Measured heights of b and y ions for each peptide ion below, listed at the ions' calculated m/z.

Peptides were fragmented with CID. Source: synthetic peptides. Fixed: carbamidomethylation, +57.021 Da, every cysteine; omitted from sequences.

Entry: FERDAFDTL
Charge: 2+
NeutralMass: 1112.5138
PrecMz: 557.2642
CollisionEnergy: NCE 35
233.150|13.8 y2
277.118|3.1 b2
310.145|0.1 b5^2+
348.177|3.0 y3
383.680|0.8 b6^2+
433.219|4.9 b3
441.193|6.4 b7^2+
483.730|0.8 y8^2+
491.717|80.9 b8^2+
495.245|2.8 y4
548.246|100.0 b4
566.282|0.2 y5
619.283|9.8 b5
681.309|1.2 y6
766.352|22.5 b6
837.410|5.0 y7
881.379|31.8 b7
966.453|0.5 y8
982.427|13.0 b8
$$$$

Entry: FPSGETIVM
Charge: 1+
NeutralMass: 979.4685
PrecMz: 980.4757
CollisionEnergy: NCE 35
332.160|1.6 b3
362.211|0.8 y3
389.182|2.3 b4
463.258|0.4 y4
518.225|25.2 b5
592.301|0.3 y5
619.272|16.6 b6
649.323|1.0 y6
732.356|85.4 b7
736.355|0.9 y7
831.425|100.0 b8
833.407|6.5 y8
$$$$

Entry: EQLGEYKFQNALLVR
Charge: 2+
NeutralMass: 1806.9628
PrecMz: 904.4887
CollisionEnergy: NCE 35
258.108|0.5 b2
274.187|2.2 y2
371.193|1.0 b3
387.271|8.7 y3
424.711|0.1 b7^2+
428.214|0.8 b4
480.785|0.2 y8^2+
498.245|0.1 b8^2+
500.355|8.5 y4
544.832|4.4 y9^2+
557.257|3.4 b5
562.275|0.1 b9^2+
571.393|8.4 y5
619.296|0.3 b10^2+
626.364|20.2 y10^2+
654.815|0.4 b11^2+
685.436|21.8 y6
690.885|2.9 y11^2+
711.357|1.0 b12^2+
719.396|23.0 y12^2+
720.320|5.9 b6
767.899|1.6 b13^2+
775.938|50.5 y13^2+
813.494|36.9 y7
817.433|0.4 b14^2+
839.967|17.7 y14^2+
848.415|2.7 b7
960.562|100.0 y8
995.483|6.7 b8
1088.657|54.0 y9
1123.542|4.1 b9
1237.585|2.2 b10
1251.721|53.2 y10
1308.622|1.7 b11
1380.763|6.9 y11
1421.706|4.0 b12
1437.785|18.2 y12
1534.790|2.8 b13
1550.869|6.8 y13
1633.858|5.5 b14
$$$$

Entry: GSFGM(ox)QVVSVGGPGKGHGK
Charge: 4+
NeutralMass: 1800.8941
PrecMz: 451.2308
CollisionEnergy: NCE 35
145.061|1.8 b2
147.113|0.6 y1
171.100|0.6 y3^2+
176.108|0.1 y5^3+
195.115|0.1 y6^3+
204.134|0.4 y2
227.466|0.5 y7^3+
246.473|0.4 y8^3+
265.480|0.2 y9^3+
292.129|0.7 b3
292.169|0.7 y6^2+
298.503|1.9 y10^3+
327.514|5.2 y11^3+
340.696|0.9 y7^2+
341.193|0.7 y3
349.151|2.8 b4
360.537|10.9 y12^3+
369.206|3.1 y8^2+
393.560|3.4 y13^3+
397.717|20.7 y9^2+
398.215|9.3 y4
436.246|3.1 y14^3+
447.251|0.1 y10^2+
485.258|2.3 y15^3+
490.767|100.0 y11^2+
496.186|5.7 b5
504.265|17.3 y16^3+
526.310|1.5 y5
540.301|56.3 y12^2+
553.287|52.8 y17^3+
582.298|0.7 y18^3+
583.331|1.2 y6
589.836|4.0 y13^2+
624.245|5.6 b6
653.865|0.6 y14^2+
680.384|0.5 y7
723.313|11.5 b7
727.383|0.4 y15^2+
731.361|0.1 b16^2+
737.405|0.4 y8
794.427|0.2 y9
822.381|1.3 b8
828.402|0.1 b18^2+
829.428|0.1 y17^2+
893.495|0.2 y10
909.413|0.3 b9
980.527|0.1 y11
1065.503|0.1 b11
$$$$